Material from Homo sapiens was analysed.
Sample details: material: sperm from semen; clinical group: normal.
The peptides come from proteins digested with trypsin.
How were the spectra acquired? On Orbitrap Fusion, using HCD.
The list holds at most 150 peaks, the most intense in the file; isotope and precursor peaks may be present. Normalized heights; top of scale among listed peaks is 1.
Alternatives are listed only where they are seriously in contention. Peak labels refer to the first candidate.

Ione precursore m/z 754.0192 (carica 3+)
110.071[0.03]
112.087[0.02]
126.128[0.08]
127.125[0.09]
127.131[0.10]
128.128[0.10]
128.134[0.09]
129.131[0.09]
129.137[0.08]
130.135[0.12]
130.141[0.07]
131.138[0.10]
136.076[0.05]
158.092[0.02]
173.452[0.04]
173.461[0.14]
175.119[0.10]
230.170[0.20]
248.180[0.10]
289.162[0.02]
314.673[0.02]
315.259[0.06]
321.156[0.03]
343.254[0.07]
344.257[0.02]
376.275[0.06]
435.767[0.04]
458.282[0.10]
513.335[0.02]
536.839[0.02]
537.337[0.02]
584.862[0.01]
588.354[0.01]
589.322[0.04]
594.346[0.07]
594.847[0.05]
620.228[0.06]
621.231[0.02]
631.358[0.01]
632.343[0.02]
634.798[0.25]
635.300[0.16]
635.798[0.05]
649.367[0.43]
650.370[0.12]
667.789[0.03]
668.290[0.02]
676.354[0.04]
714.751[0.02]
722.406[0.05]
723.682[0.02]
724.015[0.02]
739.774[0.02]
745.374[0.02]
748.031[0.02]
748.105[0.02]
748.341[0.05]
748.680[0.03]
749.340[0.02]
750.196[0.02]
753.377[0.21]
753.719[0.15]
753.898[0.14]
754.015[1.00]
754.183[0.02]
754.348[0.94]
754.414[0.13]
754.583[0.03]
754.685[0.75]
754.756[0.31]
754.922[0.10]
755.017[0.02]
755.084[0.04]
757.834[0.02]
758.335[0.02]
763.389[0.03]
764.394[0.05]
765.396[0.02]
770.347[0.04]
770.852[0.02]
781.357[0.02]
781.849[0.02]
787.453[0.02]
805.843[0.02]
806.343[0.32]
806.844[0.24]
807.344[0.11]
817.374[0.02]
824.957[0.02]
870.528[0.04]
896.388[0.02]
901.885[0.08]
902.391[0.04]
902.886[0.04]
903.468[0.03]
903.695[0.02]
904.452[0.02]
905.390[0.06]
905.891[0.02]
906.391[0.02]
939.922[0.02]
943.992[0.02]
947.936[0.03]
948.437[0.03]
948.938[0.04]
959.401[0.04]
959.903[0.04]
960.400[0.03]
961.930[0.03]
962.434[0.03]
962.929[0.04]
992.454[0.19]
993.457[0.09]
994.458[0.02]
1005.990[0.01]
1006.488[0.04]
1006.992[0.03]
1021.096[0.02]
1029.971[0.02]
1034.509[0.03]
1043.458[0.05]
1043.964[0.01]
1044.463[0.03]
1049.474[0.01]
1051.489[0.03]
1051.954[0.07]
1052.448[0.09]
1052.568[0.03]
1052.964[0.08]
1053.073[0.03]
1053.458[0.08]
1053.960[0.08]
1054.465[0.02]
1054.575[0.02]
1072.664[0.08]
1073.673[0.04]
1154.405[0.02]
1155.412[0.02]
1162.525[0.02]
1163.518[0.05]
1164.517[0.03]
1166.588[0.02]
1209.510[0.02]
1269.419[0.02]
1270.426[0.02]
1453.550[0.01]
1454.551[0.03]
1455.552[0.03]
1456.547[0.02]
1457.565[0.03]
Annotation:
imm R-NH3: 112.087
reporter ion: 126.128
reporter ion: 127.125
reporter ion: 127.131
reporter ion: 128.128
reporter ion: 128.134
reporter ion: 129.131
reporter ion: 129.137
reporter ion: 130.135
reporter ion: 130.141
reporter ion: 131.138
imm Y: 136.076
y1-NH3: 158.092
y1: 175.119
cleaved tag: 230.170
a1: 315.259
y2-NH3: 321.156
b1: 343.254
b1 isotope: 344.257
b2: 458.282
b3: 589.322
y5-H2O: 631.358
y5-NH3: 632.343
y10^2: 634.798
y10^2 isotope: 635.300
y10^2 2nd isotope: 635.798
y5: 649.367
y5 isotope: 650.370
b4: 676.354
b5-H2O: 745.374
precursor-NH3^3: 748.341
precursor-NH3^3 isotope: 748.680
precursor^3: 754.015
precursor^3 isotope: 754.348
precursor^3 2nd isotope: 754.685
precursor^3 3rd isotope: 755.017
b5: 763.389
y6: 764.394
y6 isotope: 765.396
b12^2: 806.343
b12^2 isotope: 806.844
b12^2 2nd isotope: 807.344
b14-H2O^2: 896.388
y15^2: 901.885
y15^2 isotope: 902.391
y15^2 2nd isotope: 902.886
y7-NH3: 903.468
b14^2: 905.390
b14^2 isotope: 905.891
b14^2 2nd isotope: 906.391
y16^2: 959.401
y16^2 isotope: 959.903
y16^2 2nd isotope: 960.400
b15^2: 961.930
b15^2 isotope: 962.434
b15^2 2nd isotope: 962.929
b7: 992.454
b7 isotope: 993.457
b7 2nd isotope: 994.458
y8-NH3: 1034.509
b16^2: 1043.458
b16^2 isotope: 1043.964
b16^2 2nd isotope: 1044.463
b8: 1049.474
b9: 1209.510
Match: [TMT6plex]-IDMSSNN[Deamidated]GC[Carbamidomethyl]MRDPTLYR
Match confidence: high
Formula: C89[13C]4H151N26[15N]O32S3; Monoisotopic mass: 2259.0285 Da; Intensity explained: 67%; Protein match: Bifunctional glutamate/proline--tRNA ligase (EPRS1, P07814); Location: 342-358; Observed mass: 2259.036 Da; Residues whose order the peaks leave open: N6-N7, M10-R11, P13-T14